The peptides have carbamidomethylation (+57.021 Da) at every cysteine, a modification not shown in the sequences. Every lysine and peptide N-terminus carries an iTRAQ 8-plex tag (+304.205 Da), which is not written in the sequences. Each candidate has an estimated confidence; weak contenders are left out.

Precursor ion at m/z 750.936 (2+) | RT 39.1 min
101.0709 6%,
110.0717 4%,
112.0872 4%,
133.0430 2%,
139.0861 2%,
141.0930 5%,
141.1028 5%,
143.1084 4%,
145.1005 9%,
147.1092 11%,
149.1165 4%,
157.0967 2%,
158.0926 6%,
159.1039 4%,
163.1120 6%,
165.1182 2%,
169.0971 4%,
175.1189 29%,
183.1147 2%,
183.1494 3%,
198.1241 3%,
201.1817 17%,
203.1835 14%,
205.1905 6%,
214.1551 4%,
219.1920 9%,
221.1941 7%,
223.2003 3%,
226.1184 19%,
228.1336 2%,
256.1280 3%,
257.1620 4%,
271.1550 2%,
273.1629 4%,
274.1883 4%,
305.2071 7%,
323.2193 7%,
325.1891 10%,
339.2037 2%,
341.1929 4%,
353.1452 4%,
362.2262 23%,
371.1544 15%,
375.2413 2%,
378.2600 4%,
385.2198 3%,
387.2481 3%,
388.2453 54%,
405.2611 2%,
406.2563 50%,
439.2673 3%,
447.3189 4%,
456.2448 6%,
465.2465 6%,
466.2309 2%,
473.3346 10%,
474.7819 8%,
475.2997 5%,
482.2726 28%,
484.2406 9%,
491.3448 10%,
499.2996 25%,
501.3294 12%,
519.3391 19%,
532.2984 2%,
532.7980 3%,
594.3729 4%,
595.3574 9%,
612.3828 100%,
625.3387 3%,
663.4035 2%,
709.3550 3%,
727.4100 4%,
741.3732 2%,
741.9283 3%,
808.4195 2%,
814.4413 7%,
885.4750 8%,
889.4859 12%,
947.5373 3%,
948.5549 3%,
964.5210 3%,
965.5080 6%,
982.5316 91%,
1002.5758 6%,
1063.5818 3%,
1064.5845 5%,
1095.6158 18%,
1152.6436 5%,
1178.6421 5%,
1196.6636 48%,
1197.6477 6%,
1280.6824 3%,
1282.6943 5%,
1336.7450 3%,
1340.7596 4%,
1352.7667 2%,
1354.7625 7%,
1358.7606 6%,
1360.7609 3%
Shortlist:
- TIPASDLPQVR	confident, 99%
Modified residues: only the fixed ones; Calculated monoisotopic mass: 1499.8614 Da; Explained intensity: 56%; Backbone bonds with an ion: 9 of 10; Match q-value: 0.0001; Neutral mass: 1499.857 Da; Residues the ladder does not order: P8-Q9
Peak labels: 101.0709 (Q immonium), 112.0872 (R-NH3 immonium), 141.1028 (int PA-CO), 158.0926 (y1-NH3), 169.0971 (int PA), 175.1189 (y1), 198.1241 (int PQ-CO), 226.1184 (int PQ), 228.1336 (int QV), 256.1280 (int PAS), 257.1620 (y2-NH3), 274.1883 (y2), 325.1891 (int PQV), 339.2037 (int LPQ), 371.1544 (int PASD), 385.2198 (y3-NH3), 406.2563 (b1), 482.2726 (y4-NH3), 484.2406 (int PASDL), 491.3448 (a2), 499.2996 (y4), 501.3294 (b2-H2O), 519.3391 (b2), 595.3574 (y5-NH3), 612.3828 (y5), 727.4100 (y6), 741.9283 (parent-H2O^2), 814.4413 (y7), 885.4750 (y8), 889.4859 (b6), 964.5210 (y9-H2O), 965.5080 (y9-NH3), 982.5316 (y9), 1002.5758 (b7), 1095.6158 (y10)

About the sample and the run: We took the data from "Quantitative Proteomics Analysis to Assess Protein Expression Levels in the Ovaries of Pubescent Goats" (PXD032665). Sample origin: Capra hircus. Sample details: strain: Anhui white goat; material: ovary; itraq mix: prepubertal and pubertal ovaries. Proteolysis: trypsin. Note that the instrument was Q Exactive HF.